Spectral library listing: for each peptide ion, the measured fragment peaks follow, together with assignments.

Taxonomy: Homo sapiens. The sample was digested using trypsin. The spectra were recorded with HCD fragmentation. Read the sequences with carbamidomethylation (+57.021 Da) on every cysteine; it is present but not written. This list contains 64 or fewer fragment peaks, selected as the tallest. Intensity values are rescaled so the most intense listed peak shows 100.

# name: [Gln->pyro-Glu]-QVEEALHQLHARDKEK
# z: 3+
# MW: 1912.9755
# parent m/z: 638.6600
m/z	Int.	annotation
110.071	27.18	H immonium
129.102	22.46	y1-18
130.086	5.55	y1-17
136.076	14.54
147.112	11.74	y1
183.112	56.42	a2
201.122	6.55	int(VE-28)
211.107	24.55	b2
229.117	5.44	int(VE)
235.144	6.42
241.080	16.03	int(EE-18)
259.092	29.60	int(EE)
263.138	12.74
312.117	6.10	int(EEA-18)
312.153	5.06	a3
330.129	12.97	int(EEA)
340.148	24.02	b3
365.188	5.85
392.181	21.67
469.192	33.25	b4
498.777	10.52	y8^2
519.616	5.23
519.943	13.37
540.225	17.57	b5
553.805	5.46	y9-18^2
554.298	13.39	y9-17^2
556.624	12.04
556.957	20.29
562.625	25.75
562.812	26.13	y9^2
565.309	6.94
622.333	14.29	y10-18^2
622.833	16.19	y10-17^2
626.985	17.20
631.340	100.00	y10^2
632.659	55.91	p-18^3
633.320	26.54
678.877	11.57	y11-18^2
687.882	42.09	y11^2
707.635	6.14
714.882	7.20	y12-17^2
723.400	60.89	y12^2
724.383	5.18
746.417	4.87	y6
756.369	5.34
778.916	17.06	y13-18^2
787.917	41.11	y13^2
793.414	7.21
819.924	13.95	b14^2
834.432	5.53
843.433	6.87	y14-18^2
852.448	21.48	y14^2
875.434	4.94	b15-18^2
875.932	12.54	b15-17^2
883.467	6.02	y7
884.452	7.47	b15^2
884.935	6.77
893.442	20.22
918.425	6.97	b8
996.545	16.32	y8
1031.508	6.54	b9
1094.551	5.39
1107.569	4.90	y9-17
1883.363	5.22
//
P(correct): 0.90

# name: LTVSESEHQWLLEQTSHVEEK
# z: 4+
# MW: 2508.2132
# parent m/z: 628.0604
m/z	Int.	annotation
110.071	28.15	H immonium
129.102	36.43	y1-18
130.065	9.72
130.086	10.36	y1-17
142.122	52.34
147.113	29.17	y1
152.107	26.73
159.113	24.58	int(VS-28)
173.128	72.71	int(TV-28)
183.113	12.61	int(TV-18)
186.123	9.91
187.108	11.76	int(VS)
187.144	98.19	a2
197.128	32.13	b2-18
201.123	19.42	int(TV)
204.134	48.58
215.139	64.99	b2
228.134	9.83
229.154	22.16
243.133	10.43	int(LE)
258.145	33.15	y2-18
276.155	25.05	y2
296.197	11.30	b3-18
317.217	31.52
383.228	100.00	b4-18
387.188	9.12	y3-18
430.300	20.41
470.724	10.17	y8-17^2
478.216	9.60
504.266	12.33	y4
534.754	11.57	y9-18^2
535.253	20.41
564.312	10.83
600.297	11.44	y10^2
600.801	19.69
618.847	11.09
660.655	21.14	y16^3
698.274	8.90
728.358	35.33	y6
732.673	55.86	y18^3
750.383	10.94
758.473	21.74
760.029	9.23
765.695	23.47	y19^3
766.030	41.38	y19^3 13C
797.335	11.26
799.712	9.07
802.704	9.05
829.404	56.59	y7
882.438	21.02	y14^2
884.350	23.45
939.450	8.93	y8-18
940.433	28.78	y8-17
957.458	30.13	y8
983.421	9.82
997.433	30.20
1027.585	22.42
1068.486	10.57	y9-18
1086.499	42.75	y9
1096.504	22.56
1098.513	48.66	y18^2
1110.507	9.47
1199.597	12.57	y10
1200.614	22.18
//
P(correct): 0.99

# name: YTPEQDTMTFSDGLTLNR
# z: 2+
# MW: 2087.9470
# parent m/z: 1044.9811
m/z	Int.	annotation
136.076	3.94	Y immonium
175.119	11.19	y1
186.124	6.32
192.101	12.12
199.108	21.52	int(TP)
214.118	11.55
227.102	42.82	int(PE)
237.124	13.94	a2
244.128	6.54
265.118	3.20	b2
272.135	2.84	y2-17
289.161	19.34	y2
327.202	9.86
339.203	8.91
342.201	2.78
345.141	3.76	int(QDT)
355.129	2.49
355.161	49.56	int(PEQ)
402.247	16.00	y3
438.270	8.47
470.188	69.82	int(PEQD)
503.294	43.26	y4
553.225	11.75
554.220	3.88
571.233	16.92	int(PEQDT)
626.282	3.11
673.401	68.95	y6
684.267	8.44
685.259	3.04
702.277	10.30	int(PEQDTM)
785.314	7.65
788.429	22.96	y7
790.874	3.87	y14-18^2
799.878	3.84	y14^2
803.320	6.43
875.459	64.84	y8
894.910	9.20
895.893	2.89
903.918	31.91	y16-18^2
904.907	14.95
912.923	100.00	y16^2
932.393	6.96
950.391	2.94
963.955	3.51
975.544	2.73
992.576	8.34
1022.525	59.47	y9
1035.490	13.73
1099.484	43.09
1106.554	3.90	y10-17
1123.322	2.96
1123.573	87.26	y10
1152.453	7.06
1254.613	46.46	y11
1355.662	41.16	y12
1453.674	2.62	y13-17
1470.690	34.74	y13
1536.747	9.35
1581.720	7.67	y14-17
1582.668	2.87
1598.739	18.82	y14
1727.768	6.80
1728.807	3.45
1824.841	6.28	y16
//
P(correct): 0.99

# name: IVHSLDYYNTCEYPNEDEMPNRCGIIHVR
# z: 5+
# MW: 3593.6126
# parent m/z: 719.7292
m/z	Int.	annotation
101.071	9.09
102.055	14.55	E immonium
104.053	10.19	M immonium
110.071	16.38	H immonium
119.081	7.79
120.081	13.96
129.102	17.32
133.043	7.32	C(cam) immonium
136.075	100.00	Y immonium
175.118	7.34	y1
186.123	9.33
212.102	16.03	int(PN)
216.097	6.48	int(NT)
262.085	13.38	int(TC)
265.118	7.43
290.080	20.29	int(CE)
350.218	10.53	b3
391.127	13.62	int(TCE)
411.244	6.81	y3
439.146	7.65
453.143	10.17	int(CEY)
456.171	10.68	int(PNED)
506.256	13.12
524.330	6.03	y4
585.211	7.65	int(PNEDE)
603.792	9.39	b10^2
611.333	75.24	y10^2
640.635	10.77
641.296	8.40
646.307	58.69	y16^3
665.362	19.14	b6
676.853	31.76	y11^2
695.322	6.34
700.666	19.20	y17^3
700.993	27.69
721.853	38.26
739.330	6.88	b12-18^2
739.822	6.85
741.375	26.12	y12^2
798.885	39.97	y13^2
800.401	7.39
821.350	8.13	b13-17^2
828.422	40.53	b7
855.421	12.65
863.409	15.32	y14^2
868.426	9.20
868.896	6.87
872.432	10.68
911.944	6.62
912.459	9.70
920.429	29.66	y15^2
926.413	9.74
960.452	7.45	y16-17^2
960.939	6.94
963.479	7.93
965.477	6.09
968.957	68.60	y16^2
985.500	13.85
991.485	24.90	b8
1050.493	15.30	y17^2
1050.990	23.56	y17^2 13C
1105.532	14.55	b9
1115.002	7.84	y18^2
1642.676	5.89
//
P(correct): 0.99

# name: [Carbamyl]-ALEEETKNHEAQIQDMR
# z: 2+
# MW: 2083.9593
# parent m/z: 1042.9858
m/z	Int.	annotation
157.134	3.91
171.076	2.33
174.069	2.77
175.119	17.60	y1
215.137	2.57	int(LE-28)
228.134	12.70	b2
230.149	4.74	int(TK)
234.634	2.75
241.081	2.98	int(EE-18)
243.134	4.97	int(LE)
259.093	12.62	int(EE)
289.135	2.27	y2-17
306.159	100.00	y2
308.158	2.58
314.172	4.43
340.152	7.77
348.336	1.96
357.177	12.24	b3
421.186	9.72	y3
443.215	2.38
469.190	2.72
486.221	3.80	b4
549.248	8.05	y4
598.233	3.04
615.257	2.37	b5
662.331	3.77	y5
668.313	2.40
677.328	2.57
710.332	2.18
765.884	3.84
790.394	4.71	y6
791.387	8.45	y13-18^2
800.386	4.83	y13^2
827.391	2.49	b7-17
837.830	2.74
861.426	22.50	y7
865.894	2.74
894.437	2.64
898.422	3.79
911.893	2.42
960.556	10.96
973.463	2.47
986.457	2.80
990.471	20.59	y8
1012.496	3.79
1012.971	10.50
1013.486	4.62
1021.485	18.02
1025.966	11.95
1034.477	24.99	p-17^2
1127.526	29.22	y9
1166.601	3.48
1207.543	3.02
1208.524	3.91
1224.543	4.30	b10
1225.536	8.73
1241.570	27.93	y10
1369.658	12.87	y11
1470.701	11.16	y12
1599.735	3.24	y13
1728.802	3.07	y14
1729.800	3.60	y14 13C
1763.836	2.80
1895.522	2.65
//
P(correct): 0.99